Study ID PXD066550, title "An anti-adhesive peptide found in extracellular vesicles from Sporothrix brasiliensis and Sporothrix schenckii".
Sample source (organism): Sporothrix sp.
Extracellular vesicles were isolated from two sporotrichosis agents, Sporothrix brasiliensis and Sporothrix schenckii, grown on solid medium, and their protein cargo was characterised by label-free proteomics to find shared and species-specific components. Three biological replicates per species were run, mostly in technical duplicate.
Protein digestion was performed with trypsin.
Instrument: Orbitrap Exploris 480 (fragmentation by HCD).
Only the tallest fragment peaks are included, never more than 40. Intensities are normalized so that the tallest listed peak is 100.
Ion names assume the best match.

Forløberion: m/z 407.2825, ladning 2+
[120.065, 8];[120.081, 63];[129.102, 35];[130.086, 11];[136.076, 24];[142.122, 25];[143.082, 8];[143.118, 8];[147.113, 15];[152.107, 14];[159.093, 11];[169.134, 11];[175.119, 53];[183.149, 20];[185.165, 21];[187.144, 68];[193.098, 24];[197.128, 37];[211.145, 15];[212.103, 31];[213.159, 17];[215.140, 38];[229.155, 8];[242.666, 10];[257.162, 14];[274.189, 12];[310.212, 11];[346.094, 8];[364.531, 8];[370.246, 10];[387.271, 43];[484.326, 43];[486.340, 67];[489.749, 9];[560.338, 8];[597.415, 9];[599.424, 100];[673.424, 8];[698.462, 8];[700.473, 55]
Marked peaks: y1 at 175.119, int LV-CO at 185.165, a2 at 187.144, b2-H2O at 197.128, int LV at 213.159, b2 at 215.140, y2-NH3 at 257.162, y2 at 274.189, b3-H2O at 310.212, y3-NH3 at 370.246, y3 at 387.271, y4 at 486.340, y5 at 599.424, y6 at 700.473
Best hit: LTLVLVR
Confidence: confident, 99%
Molecular formula: C38H72N10O9
Monoisotopic mass: 812.5484 Da
Error: +2.5 ppm
Matched intensity: 55%
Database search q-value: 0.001
Neutral mass: 812.550 Da
Order not fixed by the main ion series: none